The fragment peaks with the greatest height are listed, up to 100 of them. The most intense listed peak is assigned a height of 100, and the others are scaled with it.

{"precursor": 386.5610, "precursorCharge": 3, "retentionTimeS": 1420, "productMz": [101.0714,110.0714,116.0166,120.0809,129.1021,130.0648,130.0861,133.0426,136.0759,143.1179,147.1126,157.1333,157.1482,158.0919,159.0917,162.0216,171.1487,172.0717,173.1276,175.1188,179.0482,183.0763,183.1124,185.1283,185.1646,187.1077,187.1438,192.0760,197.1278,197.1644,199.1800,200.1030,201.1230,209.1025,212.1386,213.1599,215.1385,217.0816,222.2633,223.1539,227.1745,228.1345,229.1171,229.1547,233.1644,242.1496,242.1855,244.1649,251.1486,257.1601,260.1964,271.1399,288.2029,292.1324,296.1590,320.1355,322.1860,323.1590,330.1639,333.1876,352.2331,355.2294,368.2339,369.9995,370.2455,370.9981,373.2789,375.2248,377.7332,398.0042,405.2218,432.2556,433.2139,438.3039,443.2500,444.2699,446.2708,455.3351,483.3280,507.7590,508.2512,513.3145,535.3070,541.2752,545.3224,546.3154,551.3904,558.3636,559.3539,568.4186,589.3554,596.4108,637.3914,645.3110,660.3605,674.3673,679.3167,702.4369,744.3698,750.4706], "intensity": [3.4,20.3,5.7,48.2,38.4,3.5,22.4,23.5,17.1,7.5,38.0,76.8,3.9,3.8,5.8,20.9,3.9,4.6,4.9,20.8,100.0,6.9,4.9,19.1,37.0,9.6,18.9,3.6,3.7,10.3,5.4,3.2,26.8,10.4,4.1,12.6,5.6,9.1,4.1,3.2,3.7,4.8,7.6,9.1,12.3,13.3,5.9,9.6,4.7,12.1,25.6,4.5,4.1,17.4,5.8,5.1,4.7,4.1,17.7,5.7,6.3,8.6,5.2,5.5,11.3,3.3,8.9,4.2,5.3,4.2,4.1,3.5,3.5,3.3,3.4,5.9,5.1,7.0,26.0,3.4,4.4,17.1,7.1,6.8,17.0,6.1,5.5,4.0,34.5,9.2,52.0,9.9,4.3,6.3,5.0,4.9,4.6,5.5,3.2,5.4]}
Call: AQAHLYTIIK, probability 99%
Formula: C54H88N14O14; Error: +0.6 ppm; Observed mass: 1156.661 Da
Interpreted peaks: 101.0714 [imm. Q], 110.0714 [imm. H], 129.1021 [y1-H2O], 130.0861 [y1-NH3], 136.0759 [imm. Y], 147.1126 [y1], 183.0763 [b2-NH3], 187.1438 [y3 2+], 200.1030 [b2], 229.1547 [y4-NH3 2+], 242.1855 [y2-H2O], 260.1964 [y2], 271.1399 [b3], 373.2789 [y3], 444.2699 [y7 2+], 535.3070 [y9-NH3 2+], 637.3914 [y5], 750.4706 [y6]

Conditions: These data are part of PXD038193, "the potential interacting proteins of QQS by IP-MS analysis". Species of origin: Arabidopsis thaliana. Sample conditions: material: anthers; time: flower stage 12-15; genotype: QQS overexpression (35S:QQS-Flag); extract: anti-FLAG immunoprecipitation. Proteolysis was carried out with trypsin. Run on LTQ, fragmented with HCD.